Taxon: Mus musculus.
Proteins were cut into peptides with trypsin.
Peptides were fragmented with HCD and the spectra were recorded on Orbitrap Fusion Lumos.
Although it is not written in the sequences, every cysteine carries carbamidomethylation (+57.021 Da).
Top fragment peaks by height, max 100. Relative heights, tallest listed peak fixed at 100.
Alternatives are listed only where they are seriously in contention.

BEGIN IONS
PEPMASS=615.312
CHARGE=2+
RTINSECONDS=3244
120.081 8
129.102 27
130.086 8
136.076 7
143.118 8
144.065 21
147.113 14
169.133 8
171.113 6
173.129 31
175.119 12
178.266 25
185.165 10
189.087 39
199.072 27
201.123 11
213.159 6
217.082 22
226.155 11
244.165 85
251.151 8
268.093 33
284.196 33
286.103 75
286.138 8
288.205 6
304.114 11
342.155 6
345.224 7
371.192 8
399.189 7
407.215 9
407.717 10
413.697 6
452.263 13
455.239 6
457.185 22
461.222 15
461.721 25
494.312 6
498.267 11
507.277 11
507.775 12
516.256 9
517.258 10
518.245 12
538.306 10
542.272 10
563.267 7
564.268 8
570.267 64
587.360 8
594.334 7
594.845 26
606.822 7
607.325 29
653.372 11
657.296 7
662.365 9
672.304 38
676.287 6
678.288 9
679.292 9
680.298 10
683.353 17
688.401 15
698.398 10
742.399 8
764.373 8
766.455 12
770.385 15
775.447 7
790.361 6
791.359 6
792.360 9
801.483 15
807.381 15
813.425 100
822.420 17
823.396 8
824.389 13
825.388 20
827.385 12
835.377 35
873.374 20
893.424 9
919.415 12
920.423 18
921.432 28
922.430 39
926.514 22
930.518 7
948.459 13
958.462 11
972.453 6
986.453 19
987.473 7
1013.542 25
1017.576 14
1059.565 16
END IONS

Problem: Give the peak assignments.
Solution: [(147.113, "y1"), (244.165, "y2"), (494.312, "y4"), (698.398, "y6"), (813.425, "y7"), (407.215, "y7²⁺"), (926.514, "y8"), (1013.542, "y9"), (507.277, "y9²⁺"), (217.082, "b2"), (304.114, "b3"), (873.374, "b8"), (986.453, "b9"), (129.102, "y1-H2O"), (130.086, "y1-NH3"), (226.155, "y2-H2O"), (498.267, "y9-H2O²⁺"), (199.072, "b2-H2O"), (286.103, "b3-H2O"), (399.189, "b4-H2O"), (189.087, "a2"), (958.462, "a9"), (286.138, "internal LN[+0.9840]G"), (342.155, "internal GFH"), (455.239, "internal GFHI"), (457.185, "internal N[+0.9840]GFH"), (120.081, "imm(F)"), (507.775, "y9²⁺ M+1")]

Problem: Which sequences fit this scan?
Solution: {"DTSLN[+0.9840]GFHIPK": "99%"}

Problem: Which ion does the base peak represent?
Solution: The peak at m/z 813.425 comes from y7, that is, the last 7 residues (NGFHIPK), charge 1+.

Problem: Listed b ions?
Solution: b2, b3, b8 and b9.

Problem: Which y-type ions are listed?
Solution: y1, y2, y4, y6, y7, y8 and y9.

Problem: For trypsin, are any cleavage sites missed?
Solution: It has none.